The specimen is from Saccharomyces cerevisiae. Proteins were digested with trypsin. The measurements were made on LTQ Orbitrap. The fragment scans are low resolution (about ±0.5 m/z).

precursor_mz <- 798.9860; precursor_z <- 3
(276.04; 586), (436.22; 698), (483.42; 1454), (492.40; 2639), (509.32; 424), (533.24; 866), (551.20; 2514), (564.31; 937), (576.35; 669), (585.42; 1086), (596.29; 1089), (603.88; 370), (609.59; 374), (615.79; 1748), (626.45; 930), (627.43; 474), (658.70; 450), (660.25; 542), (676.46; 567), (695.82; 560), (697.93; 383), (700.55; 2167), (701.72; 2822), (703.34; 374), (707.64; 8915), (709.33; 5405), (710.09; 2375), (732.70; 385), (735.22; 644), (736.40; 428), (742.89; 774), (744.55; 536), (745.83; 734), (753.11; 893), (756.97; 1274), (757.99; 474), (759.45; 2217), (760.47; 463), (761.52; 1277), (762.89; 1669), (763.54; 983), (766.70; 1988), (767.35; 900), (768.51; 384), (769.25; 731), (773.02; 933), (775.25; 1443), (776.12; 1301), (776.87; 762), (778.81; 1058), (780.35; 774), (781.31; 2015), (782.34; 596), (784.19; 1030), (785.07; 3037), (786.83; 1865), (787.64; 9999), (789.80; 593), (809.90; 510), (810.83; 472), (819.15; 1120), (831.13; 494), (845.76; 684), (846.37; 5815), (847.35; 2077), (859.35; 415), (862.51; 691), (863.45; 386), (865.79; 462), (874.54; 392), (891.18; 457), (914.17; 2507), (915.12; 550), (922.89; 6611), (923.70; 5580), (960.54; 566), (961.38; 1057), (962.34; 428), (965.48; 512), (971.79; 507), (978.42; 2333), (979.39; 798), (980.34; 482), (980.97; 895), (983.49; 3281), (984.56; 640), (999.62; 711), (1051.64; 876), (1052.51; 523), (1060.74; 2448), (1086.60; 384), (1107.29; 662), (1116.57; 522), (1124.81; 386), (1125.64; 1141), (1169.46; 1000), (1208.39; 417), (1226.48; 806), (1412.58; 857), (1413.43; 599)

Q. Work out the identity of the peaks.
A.
mz,ion
509.32,y4
596.29,y5
759.45,y6
846.37,y7
983.49,y8
492.40,y8^2
1169.46,y9
585.42,y9^2
709.33,y11^2
831.13,y13^2
874.54,y14^2
922.89,y15^2
615.79,y15^3
1060.74,y17^2
707.64,y17^3
276.04,b2
436.22,b3
551.20,b4
735.22,b6
978.42,b8
1226.48,b10
1412.58,b11
775.25,b12^2
819.15,b13^2
965.48,y8-H2O
700.55,y11-H2O^2
914.17,y15-H2O^2
1051.64,y17-H2O^2
533.24,b4-H2O
961.38,b8-NH3
760.47,y6 iso1
847.35,y7 iso1
962.34,b8-NH3 iso1
979.39,b8 iso1
984.56,y8 iso1
1413.43,b11 iso1

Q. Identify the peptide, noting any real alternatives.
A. C[Carbamidomethyl]DC[Carbamidomethyl]DPSKDFTWHSYSC[Carbamidomethyl]TTK - 0.99

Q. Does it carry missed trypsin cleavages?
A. 1, after K7.

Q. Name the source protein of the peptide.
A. Alpha-1,2 mannosyltransferase KTR1 (KTR1, P27810), residues 357 to 375.

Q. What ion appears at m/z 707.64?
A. m/z 707.64 represents y17^3, namely the last 17 residues (CDPSKDFTWHSYSCTTK), charge 3+.

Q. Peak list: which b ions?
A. b2, b3, b4, b6, b8, b10, b11, b12 and b13.